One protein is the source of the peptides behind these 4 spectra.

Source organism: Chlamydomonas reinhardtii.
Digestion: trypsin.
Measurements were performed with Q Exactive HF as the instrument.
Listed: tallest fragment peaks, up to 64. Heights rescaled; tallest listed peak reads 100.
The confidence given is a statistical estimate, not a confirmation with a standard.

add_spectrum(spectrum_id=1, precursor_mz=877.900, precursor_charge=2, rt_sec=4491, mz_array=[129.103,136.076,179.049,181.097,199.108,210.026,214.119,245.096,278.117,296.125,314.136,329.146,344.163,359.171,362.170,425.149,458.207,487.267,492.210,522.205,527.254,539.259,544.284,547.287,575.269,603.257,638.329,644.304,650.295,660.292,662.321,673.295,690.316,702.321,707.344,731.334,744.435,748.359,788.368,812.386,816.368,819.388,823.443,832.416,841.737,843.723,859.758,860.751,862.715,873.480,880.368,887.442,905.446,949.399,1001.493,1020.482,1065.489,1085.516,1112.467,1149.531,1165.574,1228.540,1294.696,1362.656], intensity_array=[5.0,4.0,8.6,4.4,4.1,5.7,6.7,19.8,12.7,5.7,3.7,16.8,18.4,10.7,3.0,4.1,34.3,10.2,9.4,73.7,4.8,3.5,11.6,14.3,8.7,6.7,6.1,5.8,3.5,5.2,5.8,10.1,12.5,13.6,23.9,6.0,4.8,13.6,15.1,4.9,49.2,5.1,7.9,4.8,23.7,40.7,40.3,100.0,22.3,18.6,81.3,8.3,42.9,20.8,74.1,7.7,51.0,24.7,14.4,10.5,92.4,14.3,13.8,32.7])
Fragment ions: y1 +C[Carbamidomethyl] 179.049, y2 +V 278.117, y3 +M[Oxidation] 425.149, y4 +P 522.205, y8 880.368, y10 +GK 1065.489, y11 +Y 1228.540, b2 +VN 214.119, b3 +D 329.146, b6 +PTY 690.316, y4-CH4SO 458.207, y8-CH4SO 816.368, y10-CH4SO 1001.493, y13-CH4SO 1362.656, int. DPT-H2O 296.125, int. DPT 314.136, int. PM[Oxidation]V 344.163, int. PGGF 359.171, int. PTY 362.170, int. PTYGK 547.287, int. PGGFPM[Oxidation] 603.257, Imm-Y 136.076
Candidates:
1. VNDPTYGKPGGFPM[Oxidation]VC[Carbamidomethyl] | 99%

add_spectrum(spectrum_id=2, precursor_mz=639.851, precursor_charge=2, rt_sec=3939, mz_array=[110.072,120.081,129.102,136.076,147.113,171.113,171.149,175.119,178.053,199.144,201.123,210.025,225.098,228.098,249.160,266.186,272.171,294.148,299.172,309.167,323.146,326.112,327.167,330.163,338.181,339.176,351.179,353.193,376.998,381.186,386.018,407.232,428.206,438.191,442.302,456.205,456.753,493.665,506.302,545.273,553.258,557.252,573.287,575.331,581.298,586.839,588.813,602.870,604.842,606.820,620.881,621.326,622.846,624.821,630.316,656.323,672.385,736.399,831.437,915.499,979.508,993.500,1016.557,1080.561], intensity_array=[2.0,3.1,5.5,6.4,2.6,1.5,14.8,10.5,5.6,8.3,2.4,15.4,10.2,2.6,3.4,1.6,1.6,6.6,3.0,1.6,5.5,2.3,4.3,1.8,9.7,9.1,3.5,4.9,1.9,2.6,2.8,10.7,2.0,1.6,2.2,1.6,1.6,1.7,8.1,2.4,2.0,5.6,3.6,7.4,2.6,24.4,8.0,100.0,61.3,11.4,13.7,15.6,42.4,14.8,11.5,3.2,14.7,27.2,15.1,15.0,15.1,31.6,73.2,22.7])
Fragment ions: y1 +K 147.113, y2 +M[Oxidation] 294.148, y3 +L 407.232, y4 +V 506.302, y6 +TE 736.399, y9 +GSV 979.508, y10 +T 1080.561, b2 +VV 199.144, y1-H2O 129.102, y4-CH4SO 442.302, y10-CH4SO 1016.557, a2 171.149
Candidates:
1. VVTGSVTEVLM[Oxidation]K | 99%

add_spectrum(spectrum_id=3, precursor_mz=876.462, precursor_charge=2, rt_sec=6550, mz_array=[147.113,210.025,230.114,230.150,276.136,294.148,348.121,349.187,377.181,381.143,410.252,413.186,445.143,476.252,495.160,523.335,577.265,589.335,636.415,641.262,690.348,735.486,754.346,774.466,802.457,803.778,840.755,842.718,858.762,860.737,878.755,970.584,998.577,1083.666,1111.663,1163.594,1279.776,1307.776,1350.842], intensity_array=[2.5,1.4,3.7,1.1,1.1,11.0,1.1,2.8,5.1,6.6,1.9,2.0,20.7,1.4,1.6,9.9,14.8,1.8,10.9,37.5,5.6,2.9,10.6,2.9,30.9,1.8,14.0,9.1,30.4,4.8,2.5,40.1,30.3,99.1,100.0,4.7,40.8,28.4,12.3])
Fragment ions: y1 +K 147.113, y2 +M[Oxidation] 294.148, y3 +C[Trioxidation] 445.143, y5 +PV 641.262, y6 +L 754.346, y10 1163.594, b3 +TGA 230.114, b4 +F 377.181, b5 +V 476.252, b6 +L 589.335, b8 +GR 802.457, b10 +PV 998.577, b11 +L 1111.663, b13 +PV 1307.776, y2-CH4SO 230.150, y2-H2O 276.136, y3-CH4SO 381.143, y5-CH4SO 577.265, y6-CH4SO 690.348, a4 349.187, a8 774.466, a10 970.584, a11 1083.666, int. PVC[Trioxidation] 348.121, int. GRPV 410.252, int. PVC[Trioxidation]M[Oxidation] 495.160
Candidates:
1. TGAFVLGRPVLPVC[Trioxidation]M[Oxidation]K | 90%

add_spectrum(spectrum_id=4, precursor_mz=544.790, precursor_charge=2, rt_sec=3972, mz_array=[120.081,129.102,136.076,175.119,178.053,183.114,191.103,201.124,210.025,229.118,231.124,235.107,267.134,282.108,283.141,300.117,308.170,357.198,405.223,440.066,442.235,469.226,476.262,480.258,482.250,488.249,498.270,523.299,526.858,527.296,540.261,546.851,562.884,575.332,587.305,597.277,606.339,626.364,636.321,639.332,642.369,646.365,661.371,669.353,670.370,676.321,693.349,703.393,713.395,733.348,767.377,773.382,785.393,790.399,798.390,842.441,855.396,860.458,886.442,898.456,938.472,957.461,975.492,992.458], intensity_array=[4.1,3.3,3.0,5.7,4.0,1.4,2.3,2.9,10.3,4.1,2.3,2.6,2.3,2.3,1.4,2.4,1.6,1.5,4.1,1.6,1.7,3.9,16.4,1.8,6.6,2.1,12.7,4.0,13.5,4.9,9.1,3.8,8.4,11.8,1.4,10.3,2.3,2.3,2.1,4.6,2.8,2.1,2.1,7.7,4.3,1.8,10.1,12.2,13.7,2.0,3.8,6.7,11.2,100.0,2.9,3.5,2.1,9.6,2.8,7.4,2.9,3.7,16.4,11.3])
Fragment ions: y2 +TA 191.103, y5 +HGL 498.270, y6 +K 626.364, y7 +S 713.395, y7++ 357.198, y8 +F 860.458, y9 +D 975.492, y9++ 488.249, b2 +ID 229.118, b7 785.393, y5-H2O 480.258, y8-H2O 842.441, b7-H2O 767.377, a2 201.124, int. HGL 308.170, Imm-F 120.081
Candidates:
1. IDFSKHGLTA | 99%

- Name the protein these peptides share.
  Phospholipid/glycerol acyltransferase domain-containing protein (CHLRE_05g248150v5, A0A2K3DS05).

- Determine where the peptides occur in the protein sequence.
  VVTGSVTEVLMK (194-205), VNDPTYGKPGGFPMVC (207-222), TGAFVLGRPVLPVCMK (240-255), IDFSKHGLTA (361-370).

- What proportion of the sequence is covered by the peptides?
  Coverage 15% (54/370 residues).